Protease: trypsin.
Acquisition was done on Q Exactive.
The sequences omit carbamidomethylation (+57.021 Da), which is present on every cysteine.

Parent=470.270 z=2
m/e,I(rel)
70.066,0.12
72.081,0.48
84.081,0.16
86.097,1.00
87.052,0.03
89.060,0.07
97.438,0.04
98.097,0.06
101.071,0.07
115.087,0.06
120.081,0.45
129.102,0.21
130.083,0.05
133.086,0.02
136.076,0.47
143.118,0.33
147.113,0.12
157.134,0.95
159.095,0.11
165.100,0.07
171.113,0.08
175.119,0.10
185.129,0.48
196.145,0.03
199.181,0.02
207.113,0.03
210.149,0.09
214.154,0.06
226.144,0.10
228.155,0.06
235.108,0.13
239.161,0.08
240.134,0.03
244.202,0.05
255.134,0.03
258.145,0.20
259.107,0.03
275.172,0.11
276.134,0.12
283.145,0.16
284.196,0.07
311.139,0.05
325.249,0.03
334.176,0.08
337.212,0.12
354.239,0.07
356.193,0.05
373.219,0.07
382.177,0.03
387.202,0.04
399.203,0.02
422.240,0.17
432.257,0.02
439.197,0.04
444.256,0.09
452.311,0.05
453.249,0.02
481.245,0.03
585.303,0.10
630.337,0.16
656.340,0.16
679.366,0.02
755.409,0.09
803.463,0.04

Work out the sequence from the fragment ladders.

Precursor record: m/z 470.270 | charge 2+ | neutral mass 938.525 Da.

y series, C-terminal end first, starting from the mass of water plus a proton (19.018):
y1 147.113: +128.095 = K
y2 275.172: +128.059 = Q
y3 422.240: +147.068 = F
y4 585.303: +163.063 = Y
y5 656.340: +71.037 = A
y6 755.409: +99.069 = V
From the final y ion to the full peptide (MH+): 184.12 = a gap that may be A + L/I (this step gives no order)

The b series is read from the N-terminus and starts from a proton (1.007):
b2 185.129: +184.122 = a gap that may be A + L/I (this step gives no order)
b3 284.196: +99.067 = V

From these steps alone: <184.122>VAYFQK.

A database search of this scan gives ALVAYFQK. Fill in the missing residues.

184.122 Da is AL, whose residues add up to 184.121.
Peptide mass: 938.523 Da (calculated).

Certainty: 0.99
Assignments: 86.097 immonium L/I, 157.134 a2, 185.129 b2, 72.081 immonium V, 136.076 immonium Y, 120.081 immonium F, 143.118 VA-CO internal, 129.102 y1-H2O, 258.145 y2-NH3, 422.240 y3, 656.340 y5, 283.145 YF-CO internal, 84.081 immonium K-NH3, 235.108 AY internal, 276.134 FQ internal, 147.113 y1, 275.172 y2, 585.303 y4, 755.409 y6, 334.176 VAY internal, 171.113 VA internal, 284.196 b3, 101.071 immonium Q, 311.139 YF internal, 439.197 YFQ internal, 207.113 AY-CO internal, 382.177 AYF internal, 481.245 VAYF internal